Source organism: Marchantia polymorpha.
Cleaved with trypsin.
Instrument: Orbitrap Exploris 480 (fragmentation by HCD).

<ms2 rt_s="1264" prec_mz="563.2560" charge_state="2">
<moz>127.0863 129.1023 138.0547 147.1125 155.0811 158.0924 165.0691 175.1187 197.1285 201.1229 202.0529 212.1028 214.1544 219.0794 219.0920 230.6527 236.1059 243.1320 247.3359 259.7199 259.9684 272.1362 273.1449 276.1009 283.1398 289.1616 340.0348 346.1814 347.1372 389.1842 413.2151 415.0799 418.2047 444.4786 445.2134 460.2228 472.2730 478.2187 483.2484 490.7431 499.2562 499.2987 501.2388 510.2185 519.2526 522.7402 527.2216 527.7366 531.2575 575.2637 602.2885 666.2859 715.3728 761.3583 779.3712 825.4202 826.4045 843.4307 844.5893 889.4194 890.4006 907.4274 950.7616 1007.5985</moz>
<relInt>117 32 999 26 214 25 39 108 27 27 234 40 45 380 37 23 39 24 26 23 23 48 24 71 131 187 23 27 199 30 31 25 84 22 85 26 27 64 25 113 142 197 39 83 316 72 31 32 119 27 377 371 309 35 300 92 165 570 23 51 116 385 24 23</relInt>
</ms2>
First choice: AM(+15.99)QLM(+15.99)TENR (almost certain, 99%)
Intensity explained: 59%; Cleavages seen: 8 of 8; Species: Marchantia polymorpha
Peak annotations:
155.0811  b2-CH4SO
158.0924  y1-NH3
175.1187  y1
219.0794  b2
272.1362  y2-NH3
283.1398  b3-CH4SO
289.1616  y2
347.1372  b3
389.1842  internal-M(+15.99)QL
418.2047  y3
445.2134  y7-H2O++
460.2228  b4
501.2388  y4-H2O
519.2526  y4
527.7366  y8++
531.2575  parent-CH4SO++
602.2885  y5-CH4SO
666.2859  y5
715.3728  y6-CH4SO
761.3583  y6-H2O
779.3712  y6
843.4307  y7-CH4SO
889.4194  y7-H2O
890.4006  y7-NH3
907.4274  y7